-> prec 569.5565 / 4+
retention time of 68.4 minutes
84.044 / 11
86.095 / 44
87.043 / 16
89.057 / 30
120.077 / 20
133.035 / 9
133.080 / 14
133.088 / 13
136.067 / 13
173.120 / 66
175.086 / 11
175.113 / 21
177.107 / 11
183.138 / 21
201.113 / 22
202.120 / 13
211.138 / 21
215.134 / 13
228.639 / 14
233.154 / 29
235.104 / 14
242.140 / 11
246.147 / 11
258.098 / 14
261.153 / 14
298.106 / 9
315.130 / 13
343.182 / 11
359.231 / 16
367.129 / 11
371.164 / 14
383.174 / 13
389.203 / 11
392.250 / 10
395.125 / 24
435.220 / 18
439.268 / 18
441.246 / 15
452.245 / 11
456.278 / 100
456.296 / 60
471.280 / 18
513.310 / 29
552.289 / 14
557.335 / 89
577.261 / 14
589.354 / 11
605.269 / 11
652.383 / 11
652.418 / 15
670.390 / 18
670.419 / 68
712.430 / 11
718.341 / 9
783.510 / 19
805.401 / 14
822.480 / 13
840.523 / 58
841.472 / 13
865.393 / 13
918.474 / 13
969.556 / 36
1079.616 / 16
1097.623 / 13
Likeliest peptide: SIYAC[Carbamidomethyl]PILFLQEGILTPIAR 0.99
Elemental formula: C106H171N25O28S; Theoretical neutral mass: 2274.2446 Da; Mass error: -20.9 ppm; Intensity explained: 43%; Bond coverage: 11 of 19; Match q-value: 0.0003; Protein: CTP synthase (pyrG, O25116); Position in protein: 244-263; Residues the ladder does not order: S1-A4, C5-I7, F9-L10, I18-R20
Fragment annotation: y3 = 359.231; y4 = 456.296; y5 = 557.335; y6 = 670.419; y7 = 783.510; y7²⁺ = 392.250; y8 = 840.523; y9 = 969.556; y10 = 1097.623; b4 = 435.220; b7 = 805.401; b8 = 918.474; y4-NH3 = 439.268; y6-H2O = 652.418; y10-H2O = 1079.616; y12-H2O²⁺ = 670.390; QEG internal = 315.130; PILFLQ internal = 712.430; E-H2O immonium = 84.044; L/I immonium = 86.095; F immonium = 120.077

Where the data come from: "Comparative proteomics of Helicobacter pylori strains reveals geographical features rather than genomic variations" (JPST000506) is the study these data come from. Digestion: trypsin.